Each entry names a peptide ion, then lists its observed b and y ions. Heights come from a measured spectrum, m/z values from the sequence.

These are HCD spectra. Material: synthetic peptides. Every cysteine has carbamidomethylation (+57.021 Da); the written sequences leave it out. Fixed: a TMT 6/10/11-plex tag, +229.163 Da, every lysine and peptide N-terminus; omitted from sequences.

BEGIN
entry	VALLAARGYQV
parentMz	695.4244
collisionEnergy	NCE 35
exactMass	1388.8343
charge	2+
Mass, Abundance, annotation
246.145, 7, y2
329.239, 100, b1
400.276, 34, b2
462.813, 22, b7(2+)
491.324, 4, b8(2+)
513.360, 26, b3
572.856, 6, b9(2+)
622.331, 2, y5
626.444, 25, b4
636.885, 23, b10(2+)
693.368, 5, y6
697.481, 23, b5
764.405, 14, y7
768.518, 11, b6
877.489, 15, y8
990.573, 12, y9
1061.610, 38, y10
END

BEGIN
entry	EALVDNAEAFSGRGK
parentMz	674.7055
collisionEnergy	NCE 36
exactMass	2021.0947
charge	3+
Mass, Abundance, annotation
295.203, 3, y3(2+)
323.714, 6, y4(2+)
359.213, 56, b1
367.230, 8, y5(2+)
376.276, 13, y1
430.250, 45, b2
433.297, 41, y2
440.764, 6, y6(2+)
476.282, 79, y7(2+)
540.804, 5, y8(2+)
543.334, 63, b3
576.322, 10, y9(2+)
633.344, 100, y10(2+)
642.402, 45, b4
646.420, 5, y4
690.857, 22, y11(2+)
733.452, 9, y5
740.391, 26, y12(2+)
757.429, 77, b5
795.410, 10, b13(2+)
796.933, 23, y13(2+)
832.452, 42, y14(2+)
871.472, 23, b6
880.520, 10, y6
942.509, 17, b7
951.557, 13, y7
1071.552, 21, b8
1080.600, 9, y8
1142.589, 12, b9
1151.637, 5, y9
1265.680, 6, y10
1289.657, 3, b10
1380.707, 12, y11
1479.775, 5, y12
END

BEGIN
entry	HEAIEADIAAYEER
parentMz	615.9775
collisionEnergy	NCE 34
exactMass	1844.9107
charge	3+
Mass, Abundance, annotation
175.119, 13, y1
248.639, 12, b2(2+)
284.158, 39, b3(2+)
298.637, 2, y4(2+)
304.162, 19, y2
340.700, 19, b4(2+)
367.229, 10, b1
405.221, 50, b5(2+)
433.204, 9, y3
440.740, 18, b6(2+)
496.272, 19, b2
498.253, 100, b7(2+)
554.795, 5, b8(2+)
567.309, 66, b3
590.314, 3, b9(2+)
596.267, 28, y4
667.305, 53, y5
680.393, 30, b4
738.342, 79, y6
740.352, 4, y13(2+)
809.435, 12, b5
851.426, 17, y7
880.473, 5, b6
966.453, 16, y8
995.500, 35, b7
1037.490, 12, y9
1108.584, 1, b8
1166.532, 7, y10
END